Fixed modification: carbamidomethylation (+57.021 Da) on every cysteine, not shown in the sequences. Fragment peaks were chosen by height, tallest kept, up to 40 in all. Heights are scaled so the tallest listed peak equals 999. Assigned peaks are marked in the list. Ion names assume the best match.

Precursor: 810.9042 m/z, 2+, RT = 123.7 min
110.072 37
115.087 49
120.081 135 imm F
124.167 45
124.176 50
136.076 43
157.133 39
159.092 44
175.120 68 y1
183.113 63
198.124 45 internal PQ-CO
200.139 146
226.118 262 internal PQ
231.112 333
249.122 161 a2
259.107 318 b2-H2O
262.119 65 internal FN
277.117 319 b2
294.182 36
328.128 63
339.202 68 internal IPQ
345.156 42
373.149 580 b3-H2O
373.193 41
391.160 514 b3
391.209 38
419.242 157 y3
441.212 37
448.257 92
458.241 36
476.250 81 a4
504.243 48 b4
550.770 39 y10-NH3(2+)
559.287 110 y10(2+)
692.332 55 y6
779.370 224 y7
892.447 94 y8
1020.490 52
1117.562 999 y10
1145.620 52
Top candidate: EFNIPQISTGDMLR, probability 99%
Modified residues: none
Theoretical neutral mass: 1619.7977 Da
Share of listed intensity explained: 76%
Neutral mass: 1619.794 Da
Order not shown by the fragments: E1-F2, P5-Q6, T9-D11, M12-L13

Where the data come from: Proteins were cut into peptides with trypsin. Spectra were recorded on Q Exactive using HCD fragmentation.